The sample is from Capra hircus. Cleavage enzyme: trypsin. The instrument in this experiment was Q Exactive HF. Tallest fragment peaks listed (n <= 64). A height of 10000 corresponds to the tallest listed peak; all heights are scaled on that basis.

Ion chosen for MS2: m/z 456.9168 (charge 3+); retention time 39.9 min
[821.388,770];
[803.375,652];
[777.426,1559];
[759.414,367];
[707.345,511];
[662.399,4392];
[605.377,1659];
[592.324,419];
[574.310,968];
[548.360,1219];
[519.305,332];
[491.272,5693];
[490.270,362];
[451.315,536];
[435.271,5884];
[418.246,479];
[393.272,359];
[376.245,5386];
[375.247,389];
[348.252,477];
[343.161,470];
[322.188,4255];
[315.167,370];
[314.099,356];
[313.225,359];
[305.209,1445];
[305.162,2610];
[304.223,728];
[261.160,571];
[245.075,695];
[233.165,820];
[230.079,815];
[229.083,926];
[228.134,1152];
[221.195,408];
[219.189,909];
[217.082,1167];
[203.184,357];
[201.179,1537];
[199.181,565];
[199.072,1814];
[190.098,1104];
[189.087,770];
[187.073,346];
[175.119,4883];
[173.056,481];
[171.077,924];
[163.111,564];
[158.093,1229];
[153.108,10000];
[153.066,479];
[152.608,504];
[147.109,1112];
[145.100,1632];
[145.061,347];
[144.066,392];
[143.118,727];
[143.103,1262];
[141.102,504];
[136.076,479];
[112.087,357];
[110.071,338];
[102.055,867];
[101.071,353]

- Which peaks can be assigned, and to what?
  435.271 [y3], 491.272 [b2], 376.245 [b1], 175.119 [y1], 662.399 [y6], 322.188 [y2], 305.162 [y2-NH3], 199.072 [internal-DT-H2O], 605.377 [y5], 777.426 [y7], 158.093 [y1-NH3], 548.360 [y4], 217.082 [internal-DT], 228.134 [internal-GGL], 574.310 [b3-H2O], 233.165 [internal-IF-CO], 230.079 [internal-DGG], 189.087 [internal-DT-CO], 821.388 [b6], 261.160 [internal-IF], 707.345 [b4], 173.056 [internal-DG], 418.246 [y3-NH3], 348.252 [a1], 343.161 [internal-DGGL], 592.324 [b3], 759.414 [y7-H2O], 112.087 [imm. R-NH3], 145.061 [internal-DG-CO]

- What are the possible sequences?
  [iTRAQ8plex]-ADTDGGLIFR
How sure: 0.99

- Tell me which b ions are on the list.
  b1, b2, b3, b4 and b6.

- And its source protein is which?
  Melanotransferrin (MELTF, A0A452FXA4), residues 285 to 294; it is shared, with other genes numbering 1.

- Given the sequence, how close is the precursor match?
  A theoretical m/z of 456.9190 puts the error at -4.8 ppm.